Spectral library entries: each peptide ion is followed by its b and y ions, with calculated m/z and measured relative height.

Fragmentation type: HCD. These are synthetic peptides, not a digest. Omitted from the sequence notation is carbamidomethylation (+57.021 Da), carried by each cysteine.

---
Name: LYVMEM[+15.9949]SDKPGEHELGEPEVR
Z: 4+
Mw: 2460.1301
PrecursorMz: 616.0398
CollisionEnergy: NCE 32
Mz: [175.119, 250.645, 274.187, 277.155, 376.223, 403.230, 500.283, 531.262, 533.270, 597.791, 626.302, 629.325, 634.289, 652.299, 674.828, 686.347, 695.979, 729.002, 729.991, 738.876, 783.342, 796.389, 799.431, 839.905, 913.423, 928.473, 977.944, 1043.464, 1065.532, 1251.596, 1348.649]
int: [32, 10, 73, 90, 8, 3, 78, 3, 22, 4, 6, 8, 3, 27, 72, 86, 92, 100, 29, 51, 33, 27, 62, 59, 19, 33, 26, 23, 9, 3, 19]
ann: ["y1+", "y4++", "y2+", "b2+", "b3+", "y3+", "y4+", "y14+++", "y9++", "y10++", "y11++", "y5+", "b11++", "y17+++", "y12++", "y6+", "y18+++", "y19+++", "b19+++", "y13++", "b6+", "y14++", "y7+", "y15++", "y16++", "y8+", "y17++", "y18++", "y9+", "y11+", "y12+"]

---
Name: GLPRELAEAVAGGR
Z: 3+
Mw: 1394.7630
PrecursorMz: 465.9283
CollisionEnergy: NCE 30
Mz: [171.113, 175.119, 230.137, 232.140, 289.162, 360.199, 369.219, 433.740, 459.267, 469.259, 530.305, 553.309, 564.810, 613.336, 659.347, 666.393, 730.384, 737.430, 866.473, 937.510, 972.511, 1036.579]
int: [13, 6, 4, 2, 42, 100, 1, 3, 38, 3, 27, 4, 2, 86, 11, 5, 3, 16, 29, 35, 1, 1]
ann: ["b2+", "y1+", "y5++", "y2+", "y3+", "y4+", "b7++", "b8++", "y5+", "b9++", "y6+", "b5+", "y11++", "y12++", "y7+", "b6+", "y8+", "b7+", "b8+", "b9+", "y10+", "b10+"]

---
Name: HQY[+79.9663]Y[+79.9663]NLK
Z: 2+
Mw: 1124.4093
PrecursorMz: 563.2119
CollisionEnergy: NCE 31
Mz: [147.113, 260.197, 266.125, 509.154, 752.184, 860.299, 866.227, 979.311, 988.358]
int: [95, 13, 40, 10, 13, 48, 100, 45, 11]
ann: ["y1+", "y2+", "b2+", "b3+", "b4+", "y5+", "b5+", "b6+", "y6+"]

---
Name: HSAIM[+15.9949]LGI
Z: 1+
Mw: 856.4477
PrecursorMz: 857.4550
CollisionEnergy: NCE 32
Mz: [225.098, 296.135, 302.207, 409.219, 449.243, 556.255, 562.327, 669.339, 726.360]
int: [64, 68, 5, 100, 8, 69, 3, 35, 15]
ann: ["b2+", "b3+", "y3+", "b4+", "y4+", "b5+", "y5+", "b6+", "b7+"]

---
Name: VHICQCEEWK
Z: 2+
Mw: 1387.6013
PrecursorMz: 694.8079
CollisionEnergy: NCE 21
Mz: [147.113, 237.135, 333.192, 350.219, 462.235, 510.249, 576.744, 638.308, 645.274, 751.308, 798.339, 879.367, 927.381, 1039.397, 1056.424, 1152.481, 1242.503]
int: [10, 91, 30, 43, 7, 7, 1, 5, 60, 5, 2, 8, 9, 55, 29, 100, 12]
ann: ["y1+", "b2+", "y2+", "b3+", "y3+", "b4+", "y8++", "b5+", "y9++", "y5+", "b6+", "y6+", "b7+", "y7+", "b8+", "y8+", "b9+"]

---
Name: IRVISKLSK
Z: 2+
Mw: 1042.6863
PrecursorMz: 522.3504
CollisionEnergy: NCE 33
Mz: [147.113, 234.145, 270.192, 347.229, 349.240, 369.261, 405.782, 449.298, 475.324, 482.345, 562.356, 569.377, 675.440, 697.472, 774.508, 810.556, 897.588]
int: [52, 94, 9, 19, 4, 3, 25, 29, 4, 16, 5, 20, 3, 100, 11, 61, 27]
ann: ["y1+", "y2+", "b2+", "y3+", "b6++", "b3+", "b7++", "b8++", "y4+", "b4+", "y5+", "b5+", "y6+", "b6+", "y7+", "b7+", "b8+"]

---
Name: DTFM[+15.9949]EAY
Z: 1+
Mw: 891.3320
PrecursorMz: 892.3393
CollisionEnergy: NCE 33
Mz: [182.081, 217.082, 253.118, 364.150, 382.161, 511.186, 529.196, 640.228, 711.265]
int: [27, 27, 7, 100, 2, 77, 9, 20, 5]
ann: ["y1+", "b2+", "y2+", "b3+", "y3+", "b4+", "y4+", "b5+", "b6+"]

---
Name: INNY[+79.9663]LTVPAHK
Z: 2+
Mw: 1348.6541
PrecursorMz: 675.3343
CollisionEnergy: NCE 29
Mz: [147.113, 228.134, 284.172, 342.177, 452.262, 551.330, 561.771, 585.207, 618.792, 652.378, 698.291, 765.462, 799.339, 898.407, 1008.491, 1122.534, 1236.577]
int: [14, 13, 8, 2, 100, 14, 13, 14, 15, 19, 3, 25, 3, 2, 15, 20, 6]
ann: ["y1+", "b2+", "y2+", "b3+", "y4+", "y5+", "y9++", "b4+", "y10++", "y6+", "b5+", "y7+", "b6+", "b7+", "y8+", "y9+", "y10+"]

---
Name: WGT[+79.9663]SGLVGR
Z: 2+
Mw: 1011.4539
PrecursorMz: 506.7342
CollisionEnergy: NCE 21
Mz: [175.119, 232.140, 244.108, 331.209, 413.695, 425.122, 444.293, 501.314, 512.154, 588.346, 682.260, 769.360, 781.328, 826.382]
int: [8, 77, 50, 53, 2, 53, 21, 98, 8, 100, 2, 32, 8, 68]
ann: ["y1+", "y2+", "b2+", "y3+", "y8++", "b3+", "y4+", "y5+", "b4+", "y6+", "b6+", "y7+", "b7+", "y8+"]

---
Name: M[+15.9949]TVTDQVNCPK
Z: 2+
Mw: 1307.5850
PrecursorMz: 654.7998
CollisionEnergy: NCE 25
Mz: [244.166, 249.090, 348.159, 404.196, 449.206, 481.224, 518.239, 530.758, 564.233, 617.308, 692.292, 745.366, 791.360, 860.393, 905.403, 961.441, 1060.509, 1065.434, 1161.557]
int: [19, 62, 39, 12, 9, 3, 24, 4, 5, 17, 4, 18, 4, 31, 2, 100, 38, 4, 6]
ann: ["y2+", "b2+", "b3+", "y3+", "b4+", "y8++", "y4+", "y9++", "b5+", "y5+", "b6+", "y6+", "b7+", "y7+", "b8+", "y8+", "y9+", "b9+", "y10+"]

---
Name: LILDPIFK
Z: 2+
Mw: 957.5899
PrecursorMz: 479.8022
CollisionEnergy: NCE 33
Mz: [147.113, 227.175, 294.181, 407.265, 504.318, 552.339, 619.345, 732.429, 845.513]
int: [4, 23, 38, 3, 100, 2, 14, 63, 13]
ann: ["y1+", "b2+", "y2+", "y3+", "y4+", "b5+", "y5+", "y6+", "y7+"]

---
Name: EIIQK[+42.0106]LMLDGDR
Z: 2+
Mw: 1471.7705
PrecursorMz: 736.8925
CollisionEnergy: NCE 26
Mz: [175.119, 243.134, 347.167, 356.218, 462.194, 484.277, 495.258, 559.287, 575.278, 615.829, 654.382, 672.371, 706.319, 767.466, 819.403, 898.507, 989.508, 1011.591, 1117.567, 1230.651]
int: [12, 47, 29, 10, 45, 8, 7, 46, 49, 59, 22, 1, 84, 13, 100, 9, 78, 6, 62, 44]
ann: ["y1+", "b2+", "y3+", "b3+", "y4+", "b4+", "y8++", "y9++", "y5+", "y10++", "b5+", "y11++", "y6+", "b6+", "y7+", "b7+", "y8+", "b8+", "y9+", "y10+"]

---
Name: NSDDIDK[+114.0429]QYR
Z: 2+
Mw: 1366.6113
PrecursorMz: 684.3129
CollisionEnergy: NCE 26
Mz: [175.119, 202.082, 317.109, 338.182, 412.206, 432.136, 466.241, 468.749, 526.262, 545.220, 583.775, 627.291, 660.247, 708.379, 823.406, 902.385, 936.490, 1030.444, 1051.517, 1166.544, 1193.507, 1253.576]
int: [22, 37, 11, 33, 1, 44, 34, 6, 8, 13, 34, 89, 9, 36, 100, 9, 33, 7, 41, 47, 7, 5]
ann: ["y1+", "b2+", "b3+", "y2+", "y5++", "b4+", "y3+", "y6++", "y7++", "b5+", "y8++", "y9++", "b6+", "y4+", "y5+", "b7+", "y6+", "b8+", "y7+", "y8+", "b9+", "y9+"]

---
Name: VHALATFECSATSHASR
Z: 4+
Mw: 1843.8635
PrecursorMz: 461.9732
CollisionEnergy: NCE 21
Mz: [175.119, 235.627, 237.135, 279.143, 297.174, 308.172, 326.147, 329.667, 333.188, 365.186, 369.161, 370.708, 408.702, 418.184, 421.256, 435.229, 451.867, 470.247, 488.717, 492.293, 553.238, 557.279, 593.341, 626.772, 658.327, 677.296, 729.364, 740.409, 816.396, 869.452]
int: [2, 1, 3, 2, 3, 4, 12, 11, 3, 12, 6, 3, 43, 16, 5, 9, 2, 3, 100, 18, 61, 6, 47, 17, 7, 2, 4, 16, 5, 7]
ann: ["y1+", "y4++", "b2+", "y5++", "b6++", "b3+", "y9+++", "y6++", "y3+", "y7++", "y10+++", "b7++", "y8++", "y11+++", "b4+", "b8++", "y12+++", "y4+", "y9++", "b5+", "y10++", "y5+", "b6+", "y11++", "y6+", "y12++", "y7+", "b7+", "y8+", "b8+"]